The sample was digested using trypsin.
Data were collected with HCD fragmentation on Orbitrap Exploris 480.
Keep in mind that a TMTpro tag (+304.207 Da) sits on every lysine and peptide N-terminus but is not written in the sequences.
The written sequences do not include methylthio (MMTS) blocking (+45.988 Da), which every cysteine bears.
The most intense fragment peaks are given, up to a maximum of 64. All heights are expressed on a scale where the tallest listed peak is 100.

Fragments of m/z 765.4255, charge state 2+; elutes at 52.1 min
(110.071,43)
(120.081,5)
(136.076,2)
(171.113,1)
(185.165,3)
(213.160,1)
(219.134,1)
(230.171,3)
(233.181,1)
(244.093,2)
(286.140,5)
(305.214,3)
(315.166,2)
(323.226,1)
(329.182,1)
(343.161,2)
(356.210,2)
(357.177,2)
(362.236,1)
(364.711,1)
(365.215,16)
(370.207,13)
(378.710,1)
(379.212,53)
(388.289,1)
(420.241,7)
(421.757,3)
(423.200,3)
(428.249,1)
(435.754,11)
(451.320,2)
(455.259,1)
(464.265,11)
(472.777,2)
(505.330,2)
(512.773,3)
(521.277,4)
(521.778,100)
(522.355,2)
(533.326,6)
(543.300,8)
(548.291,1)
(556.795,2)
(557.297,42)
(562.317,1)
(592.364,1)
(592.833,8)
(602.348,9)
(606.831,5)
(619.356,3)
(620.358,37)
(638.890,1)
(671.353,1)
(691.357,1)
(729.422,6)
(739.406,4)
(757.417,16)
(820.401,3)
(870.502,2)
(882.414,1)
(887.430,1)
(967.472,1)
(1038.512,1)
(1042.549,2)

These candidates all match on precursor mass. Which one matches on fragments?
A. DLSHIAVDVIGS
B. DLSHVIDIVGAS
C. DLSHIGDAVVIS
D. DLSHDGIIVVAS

DLSHIGDAVVIS, listed as C.

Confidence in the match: 99%
Explained peaks: 521.78 b7++ | 110.07 H immonium | 557.30 b8++ | 620.36 b3 | 757.42 b4 | 464.27 b6++ | 602.35 b3-H2O | 420.24 b1 | 533.33 b2 | 729.42 a4 | 286.14 int. IGD | 606.83 b9++ | 739.41 b4-H2O | 185.17 int. VI-CO | 512.77 b7-H2O++ | 305.21 cleaved tag | 423.20 int. HIGD | 244.09 int. GDA | 343.16 int. GDAV | 870.50 b5 | 1042.55 b7 | 357.18 int. IGDA | 505.33 a2 | 592.36 a3 | 213.16 int. VI | 171.11 int. IG | 548.29 b8-H2O++ | 219.13 y2 | 455.26 b6-H2O++